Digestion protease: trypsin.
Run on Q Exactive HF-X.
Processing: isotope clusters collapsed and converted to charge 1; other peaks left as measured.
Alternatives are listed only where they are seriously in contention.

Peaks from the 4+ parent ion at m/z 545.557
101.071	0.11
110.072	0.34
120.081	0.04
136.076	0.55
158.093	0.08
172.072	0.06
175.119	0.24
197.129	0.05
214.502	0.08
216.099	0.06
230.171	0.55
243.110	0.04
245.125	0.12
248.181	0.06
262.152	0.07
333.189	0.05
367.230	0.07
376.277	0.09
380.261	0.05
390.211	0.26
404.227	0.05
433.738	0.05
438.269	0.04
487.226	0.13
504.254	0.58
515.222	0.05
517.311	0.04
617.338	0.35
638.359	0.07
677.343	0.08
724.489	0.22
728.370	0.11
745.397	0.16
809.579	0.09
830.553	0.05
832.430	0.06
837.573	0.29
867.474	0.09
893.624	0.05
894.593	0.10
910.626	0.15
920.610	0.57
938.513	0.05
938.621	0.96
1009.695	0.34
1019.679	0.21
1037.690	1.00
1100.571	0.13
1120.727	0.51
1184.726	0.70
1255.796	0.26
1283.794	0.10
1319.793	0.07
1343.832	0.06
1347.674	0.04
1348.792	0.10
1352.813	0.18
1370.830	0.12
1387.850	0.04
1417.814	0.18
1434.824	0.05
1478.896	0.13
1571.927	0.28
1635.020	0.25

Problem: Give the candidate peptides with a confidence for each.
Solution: (+229.16)-HK(+229.16)LTVM(+15.99)YSQINGASR
Reliability: 99%

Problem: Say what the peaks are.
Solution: imm. Q 101.071 | imm. H 110.072 | imm. Y 136.076 | y1-NH3 158.093 | internal NG 172.072 | y1 175.119 | internal SQ 216.099 | whole tag 230.171 | internal NGA 243.110 | y2-NH3 245.125 | y2 262.152 | y3 333.189 | b1 367.230 | y4 390.211 | y5-NH3 487.226 | y5 504.254 | y6 617.338 | b2 724.489 | y13++ 728.370 | y7 745.397 | a3 809.579 | y8 832.430 | b3 837.573 | a4 910.626 | b4-H2O 920.610 | b4 938.621 | a5 1009.695 | b5-H2O 1019.679 | b5 1037.690 | b6-CH4SO 1120.727 | b6 1184.726 | b7-CH4SO 1283.794 | b8-CH4SO 1370.830 | b8 1434.824

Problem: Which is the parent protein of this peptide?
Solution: E3 ubiquitin/ISG15 ligase TRIM25 (TRIM25, Q14258), residues 204 to 218.

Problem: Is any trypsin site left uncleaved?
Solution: No cut occurred after K2, so the count is 1.

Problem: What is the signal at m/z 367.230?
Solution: m/z 367.230 corresponds to b1, i.e. the first residue (H), charge 1+.

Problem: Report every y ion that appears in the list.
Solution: y1, y2, y3, y4, y5, y6, y7, y8 and y13.